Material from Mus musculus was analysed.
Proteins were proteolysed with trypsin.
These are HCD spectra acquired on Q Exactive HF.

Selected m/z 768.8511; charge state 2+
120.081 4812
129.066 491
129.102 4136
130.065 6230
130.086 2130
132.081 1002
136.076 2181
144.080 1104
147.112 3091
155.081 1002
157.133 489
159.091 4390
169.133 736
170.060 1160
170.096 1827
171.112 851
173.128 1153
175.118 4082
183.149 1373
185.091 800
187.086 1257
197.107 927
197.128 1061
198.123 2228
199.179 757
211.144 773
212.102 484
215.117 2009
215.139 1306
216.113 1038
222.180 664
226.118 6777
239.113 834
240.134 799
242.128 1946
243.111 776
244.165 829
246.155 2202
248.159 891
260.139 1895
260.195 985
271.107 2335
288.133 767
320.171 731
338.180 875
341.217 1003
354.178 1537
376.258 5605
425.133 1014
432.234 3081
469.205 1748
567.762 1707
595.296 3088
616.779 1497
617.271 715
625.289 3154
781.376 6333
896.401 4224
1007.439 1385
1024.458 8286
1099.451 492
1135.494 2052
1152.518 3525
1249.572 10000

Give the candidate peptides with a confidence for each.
{"WTPQQDWYWAR": "99%"}

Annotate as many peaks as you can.
136.076 immonium Y, 159.091 immonium W, 175.118 y1, 198.123 internal PQ-CO, 226.118 internal PQ, 246.155 y2, 260.139 a2, 288.133 b2, 354.178 internal PQQ, 432.234 y3, 469.205 internal PQQD, 567.762 y8-H2O^2+, 595.296 y4, 616.779 y9-NH3^2+, 625.289 y9^2+, 781.376 y5, 896.401 y6, 1007.439 y7-NH3, 1024.458 y7, 1135.494 y8-NH3, 1152.518 y8, 1249.572 y9

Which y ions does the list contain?
y1, y2, y3, y4, y5, y6, y7, y8 and y9.

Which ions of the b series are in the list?
b2.